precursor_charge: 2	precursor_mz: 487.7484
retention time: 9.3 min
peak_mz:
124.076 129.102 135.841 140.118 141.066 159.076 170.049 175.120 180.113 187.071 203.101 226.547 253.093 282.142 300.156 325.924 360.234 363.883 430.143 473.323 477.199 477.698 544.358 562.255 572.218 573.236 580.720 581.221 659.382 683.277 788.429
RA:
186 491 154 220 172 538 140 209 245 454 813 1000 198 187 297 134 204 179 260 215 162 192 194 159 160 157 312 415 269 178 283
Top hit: DAEDAIKGR (99%)
Elemental formula: C39H67N13O16
Error: -0.6 ppm
Explained intensity: 30%
Backbone bonds with an ion: 6 of 8
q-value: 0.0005
Ion assignments: [(175.120, "y1 +R"), (360.234, "y3 +KG"), (473.323, "y4 +I"), (544.358, "y5 +A"), (659.382, "y6 +D"), (788.429, "y7 +E"), (187.071, "b2 +DA"), (159.076, "a2"), (300.156, "DAI internal")]

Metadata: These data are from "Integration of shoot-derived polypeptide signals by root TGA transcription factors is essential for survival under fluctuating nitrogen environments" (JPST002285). The material is from Arabidopsis thaliana. The protein sample was treated with trypsin for digestion. MS/MS on Orbitrap Exploris 480, fragmentation by HCD.